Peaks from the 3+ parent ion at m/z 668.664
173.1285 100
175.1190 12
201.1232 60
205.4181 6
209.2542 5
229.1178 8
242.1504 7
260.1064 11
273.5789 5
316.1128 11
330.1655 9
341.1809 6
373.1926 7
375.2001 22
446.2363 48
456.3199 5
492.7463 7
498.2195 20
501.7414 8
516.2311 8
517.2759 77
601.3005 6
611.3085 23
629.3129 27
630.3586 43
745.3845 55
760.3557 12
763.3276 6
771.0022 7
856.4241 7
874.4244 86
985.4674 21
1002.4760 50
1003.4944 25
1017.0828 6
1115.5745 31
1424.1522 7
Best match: SLEADLMQLQEDLAAAER selected as M+1
Estimated confidence: fairly high, 90%
Calculated monoisotopic mass: 2001.9677 Da; Intensity explained: 90%; Bonds covered: 14 of 17; Protein: Myosin-11 (MYH11, P35749); Residues: 1684-1701; Order not fixed by the main ion series: S1-L2, A4-D5, A16-E17
Annotated peaks: 173.1285 a2, 175.1190 y1, 201.1232 b2, 229.1178 DL internal, 242.1504 QL internal, 260.1064 MQ internal, 316.1128 EAD internal, 330.1655 b3, 373.1926 y7++, 375.2001 y3, 446.2363 y4, 492.7463 y9-H2O++, 498.2195 b5-H2O, 501.7414 y9++, 516.2311 b5, 517.2759 y5, 611.3085 b6-H2O, 629.3129 b6, 630.3586 y6, 745.3845 y7, 760.3557 b7, 856.4241 y8-H2O, 874.4244 y8, 985.4674 y9-NH3, 1002.4760 y9, 1115.5745 y10

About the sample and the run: Sampled organism(s): Homo sapiens. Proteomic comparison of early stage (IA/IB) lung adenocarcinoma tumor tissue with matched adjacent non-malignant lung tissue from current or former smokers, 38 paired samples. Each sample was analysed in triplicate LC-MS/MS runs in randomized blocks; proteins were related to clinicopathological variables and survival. Recorded for this sample: material: lung tissue; clinical group: lung adenocarcinoma tumor; method: nanoLC-MS/MS, Q Exactive Plus, data-dependent, label-free. Proteins were proteolysed with trypsin. Fragmentation mode: HCD.